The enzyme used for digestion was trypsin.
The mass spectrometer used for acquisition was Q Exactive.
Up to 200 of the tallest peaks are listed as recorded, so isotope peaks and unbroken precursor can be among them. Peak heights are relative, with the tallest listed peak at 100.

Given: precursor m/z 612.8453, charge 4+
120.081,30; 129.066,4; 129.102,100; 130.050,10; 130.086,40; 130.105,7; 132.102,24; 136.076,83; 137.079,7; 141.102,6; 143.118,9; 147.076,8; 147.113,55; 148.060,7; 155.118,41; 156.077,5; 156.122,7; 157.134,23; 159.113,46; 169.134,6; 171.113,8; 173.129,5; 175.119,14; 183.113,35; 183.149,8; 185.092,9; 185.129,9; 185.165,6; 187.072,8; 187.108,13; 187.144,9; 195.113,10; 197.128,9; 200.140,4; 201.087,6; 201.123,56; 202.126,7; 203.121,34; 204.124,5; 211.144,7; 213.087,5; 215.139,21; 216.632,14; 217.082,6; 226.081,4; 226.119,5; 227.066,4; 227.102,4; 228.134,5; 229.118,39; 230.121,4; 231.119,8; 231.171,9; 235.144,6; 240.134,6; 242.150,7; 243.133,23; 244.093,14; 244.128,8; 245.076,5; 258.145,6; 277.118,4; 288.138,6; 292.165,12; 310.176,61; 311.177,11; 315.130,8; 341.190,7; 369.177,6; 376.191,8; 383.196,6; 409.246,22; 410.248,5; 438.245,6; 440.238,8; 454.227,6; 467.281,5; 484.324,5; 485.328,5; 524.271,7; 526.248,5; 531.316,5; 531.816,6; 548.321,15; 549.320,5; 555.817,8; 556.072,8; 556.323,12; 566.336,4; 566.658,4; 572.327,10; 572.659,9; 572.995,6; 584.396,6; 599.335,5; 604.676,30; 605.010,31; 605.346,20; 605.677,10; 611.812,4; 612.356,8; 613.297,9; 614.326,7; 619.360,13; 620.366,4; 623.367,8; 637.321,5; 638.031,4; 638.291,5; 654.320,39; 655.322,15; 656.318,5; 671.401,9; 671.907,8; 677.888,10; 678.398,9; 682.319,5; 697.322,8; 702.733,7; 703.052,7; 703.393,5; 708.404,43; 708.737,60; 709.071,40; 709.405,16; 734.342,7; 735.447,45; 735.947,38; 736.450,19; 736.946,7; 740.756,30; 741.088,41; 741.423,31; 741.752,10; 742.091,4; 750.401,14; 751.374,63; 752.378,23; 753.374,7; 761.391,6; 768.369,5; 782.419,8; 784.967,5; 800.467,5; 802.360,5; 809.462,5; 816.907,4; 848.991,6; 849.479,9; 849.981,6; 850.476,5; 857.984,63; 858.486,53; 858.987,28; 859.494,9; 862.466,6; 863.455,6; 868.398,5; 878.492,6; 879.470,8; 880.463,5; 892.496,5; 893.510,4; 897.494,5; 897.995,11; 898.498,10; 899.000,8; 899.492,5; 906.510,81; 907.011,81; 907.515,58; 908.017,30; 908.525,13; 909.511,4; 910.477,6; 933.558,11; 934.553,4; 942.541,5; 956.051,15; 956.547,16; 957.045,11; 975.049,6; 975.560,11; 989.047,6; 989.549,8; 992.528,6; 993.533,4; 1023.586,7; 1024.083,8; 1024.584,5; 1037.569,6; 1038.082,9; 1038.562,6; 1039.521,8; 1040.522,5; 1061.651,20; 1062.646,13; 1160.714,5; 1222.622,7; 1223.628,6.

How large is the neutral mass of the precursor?
2447.352 Da; that is (m/z − 1.00728) times 4.

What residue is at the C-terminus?
Lysine [K].

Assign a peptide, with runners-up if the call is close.
IDPPSRPTDKPLRLPLQDVYK
Conf.: firm

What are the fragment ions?
y1-H2O	129.102
imm. Y	136.076
y2	310.176
y18 3+ M+1	708.737
a2	201.123
y1	147.113
y12 2+	735.447
y18 3+	708.404
y19 3+ M+1	741.088
y1-NH3	130.086
y18 3+ M+2	709.071
b2	229.118
internal PSRPTD	654.320
y12 2+ M+1	735.947
y19 3+ M+2	741.423
y19 3+	740.756
y3	409.246
y12 2+ M+2	736.450
y18 3+ M+3	709.405
internal PSRPTD M+1	655.322
y2-H2O	292.165
y19 4+ M+2	556.323
y2 M+1	311.177
y8	975.560
y19 3+ M+3	741.752
y11 2+	671.401
y19 4+ M+1	556.072
y11 2+ M+1	671.907
y19 4+	555.817
y2-NH3 2+	147.076
imm. Y M+1	137.079
a2 M+1	202.126
y1-H2O M+1	130.105
y4	524.271
internal PSR	341.190
y12 2+ M+3	736.946
y7	862.466
internal PPSR	438.245
internal PLQD	454.227
y3 M+1	410.248
b2 M+1	230.121
y9 2+	566.336